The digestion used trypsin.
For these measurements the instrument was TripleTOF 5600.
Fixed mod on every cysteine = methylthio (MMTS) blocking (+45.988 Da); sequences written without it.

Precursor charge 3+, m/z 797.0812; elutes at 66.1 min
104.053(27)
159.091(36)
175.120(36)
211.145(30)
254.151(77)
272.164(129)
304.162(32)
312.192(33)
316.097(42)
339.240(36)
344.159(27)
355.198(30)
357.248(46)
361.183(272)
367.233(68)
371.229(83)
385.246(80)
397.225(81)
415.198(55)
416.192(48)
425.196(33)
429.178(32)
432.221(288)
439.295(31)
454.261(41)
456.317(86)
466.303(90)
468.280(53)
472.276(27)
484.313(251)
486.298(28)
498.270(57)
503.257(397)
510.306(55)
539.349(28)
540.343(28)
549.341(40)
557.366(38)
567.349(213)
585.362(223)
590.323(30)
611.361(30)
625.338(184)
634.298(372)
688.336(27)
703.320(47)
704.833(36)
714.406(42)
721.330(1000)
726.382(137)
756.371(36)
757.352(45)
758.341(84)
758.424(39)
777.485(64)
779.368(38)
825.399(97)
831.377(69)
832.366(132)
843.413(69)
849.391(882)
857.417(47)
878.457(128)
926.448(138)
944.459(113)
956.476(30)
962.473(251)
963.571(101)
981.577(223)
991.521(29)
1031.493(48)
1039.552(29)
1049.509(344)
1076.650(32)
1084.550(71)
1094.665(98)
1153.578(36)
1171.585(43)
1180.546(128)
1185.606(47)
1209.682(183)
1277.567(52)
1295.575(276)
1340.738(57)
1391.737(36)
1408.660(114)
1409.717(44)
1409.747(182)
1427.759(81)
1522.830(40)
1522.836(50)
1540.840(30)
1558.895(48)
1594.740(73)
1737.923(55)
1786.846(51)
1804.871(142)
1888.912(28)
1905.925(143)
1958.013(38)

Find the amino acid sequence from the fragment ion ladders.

In neutral form, the 3+ precursor at m/z 797.0812 has a mass of 2388.222 Da.

For the y series, read from the C-terminus and start from water plus a proton (19.018):
y1 175.120: +156.102 = R
y2 304.162: +129.042 = E
y3 361.183: +57.021 = G
y4 432.221: +71.038 = A
y5 503.257: +71.036 = A
y6 634.298: +131.041 = M
y7 721.330: +87.032 = S
y8 849.391: +128.061 = Q
y9 962.473: +113.082 = L/I
y10 1049.509: +87.036 = S
y11 1180.546: +131.037 = M
y12 1295.575: +115.029 = D
y13 1408.660: +113.085 = L/I
y14 1594.740: +186.080 = W
y16 1804.871: +210.131 = a gap, perhaps L/I + P
y17 1905.925: +101.054 = T
Step from the last y ion to MH+: 483.30 = a gap, left open

With a proton (1.007) as the starting point, the b ladder from the N-terminus reads:
b(n) 272.164: +271.157 = a gap, left open
b(n) 385.246: +113.082 = L/I
b(n) 484.313: +99.067 = V
b(n) 585.362: +101.049 = T
b(n) 981.577: +396.215 = a gap, left open
b(n) 1094.665: +113.088 = L/I
b(n) 1209.682: +115.017 = D
b(n) 1340.738: +131.056 = M
b(n) 1427.759: +87.021 = S
b(n) 1540.840: +113.081 = L/I
b(n) 1958.013: +417.173 = a gap, left open

Result: [271.157 Da]LVT[210.131 Da]WLDMSLQSMAAGER, incomplete where a mass is shown. Any L could be I.

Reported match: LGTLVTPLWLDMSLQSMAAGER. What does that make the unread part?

271.157 = LGT (calculated 271.153)
210.131 = PL (calculated 210.137)
Peptide mass: 2388.218 Da (calculated).

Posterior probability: 0.99
Peaks accounted for:
104.05	imm(M)
159.09	imm(W)
175.12	y1
211.15	internal-PL
254.15	b3-H2O
272.16	b3
304.16	y2
312.19	internal-TPL
344.16	y3-NH3
357.25	a4
361.18	y3
367.23	b4-H2O
371.23	internal-GTLV
385.25	b4
397.23	internal-PLW
415.20	y4-NH3
416.19	y8-H2O 2+
425.20	y8 2+
432.22	y4
456.32	a5
466.30	b5-H2O
484.31	b5
498.27	internal-TPLW
503.26	y5
510.31	internal-PLWL
557.37	a6
567.35	b6-H2O
585.36	b6
625.34	internal-PLWLD
634.30	y6
703.32	y7-H2O
704.83	y13 2+
721.33	y7
756.37	internal-PLWLDM
777.49	b8-H2O
831.38	y8-H2O
832.37	y8-NH3
849.39	y8
944.46	y9-H2O
962.47	y9
963.57	b9-H2O
981.58	b9
1031.49	y10-H2O
1049.51	y10
1076.65	b10-H2O
1094.67	b10
1180.55	y11
1209.68	b11
1277.57	y12-H2O
1295.58	y12
1340.74	b12
1408.66	y13
1409.75	b13-H2O
1427.76	b13
1522.84	b14-H2O
1540.84	b14
1594.74	y14
1737.92	b16-H2O
1786.85	y16-H2O
1804.87	y16
1888.91	y17-NH3
1905.93	y17
1958.01	b18